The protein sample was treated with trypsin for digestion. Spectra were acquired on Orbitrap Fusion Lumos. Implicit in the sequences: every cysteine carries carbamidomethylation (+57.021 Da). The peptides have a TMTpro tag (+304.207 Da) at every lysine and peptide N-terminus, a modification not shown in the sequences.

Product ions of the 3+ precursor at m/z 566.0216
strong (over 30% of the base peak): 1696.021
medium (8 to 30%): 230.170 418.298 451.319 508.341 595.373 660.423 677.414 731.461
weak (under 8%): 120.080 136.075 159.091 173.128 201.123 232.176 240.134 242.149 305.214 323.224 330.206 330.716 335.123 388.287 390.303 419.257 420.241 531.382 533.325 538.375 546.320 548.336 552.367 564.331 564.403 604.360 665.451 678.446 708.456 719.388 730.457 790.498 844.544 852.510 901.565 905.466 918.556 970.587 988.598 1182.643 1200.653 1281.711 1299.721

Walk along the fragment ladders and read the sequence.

Given a precursor m/z of 566.0216 and a charge of 3+, the neutral mass equals 1695.043 Da.

The y series goes from the C-terminus, and its starting value is water plus a proton (19.018):
y1 451.319: +432.301 = K(+304.21)
y2 508.341: +57.022 = G
y3 595.373: +87.032 = S
y4 708.456: +113.083 = L/I
y6 852.510: +144.054 = a gap, perhaps G + S
End of the y ladder to MH+: 843.54 = an unresolved gap

The b series goes from the N-terminus, and its starting value is a proton (1.007):
b1 418.298: +417.291 = L/I with the terminal +304.21
b2 531.382: +113.084 = L/I
b3 660.423: +129.041 = E
b4 731.461: +71.038 = A
b5 844.544: +113.083 = L/I
b6 901.565: +57.021 = G
b7 988.598: +87.033 = S

Matched to LLEAIGSLSGK, 1695.043 Da calc. The mass differences alone cannot distinguish L from I.

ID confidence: 99%
Fragment assignments:
- 173.128: int. SL-CO
- 201.123: int. SL
- 242.149: int. AIG
- 305.214: tag ion
- 390.303: a1+
- 418.298: b1+
- 451.319: y1+
- 508.341: y2+
- 531.382: b2+
- 595.373: y3+
- 660.423: b3+
- 708.456: y4+
- 731.461: b4+
- 844.544: b5+
- 852.510: y6+
- 901.565: b6+
- 970.587: b7-H2O+
- 988.598: b7+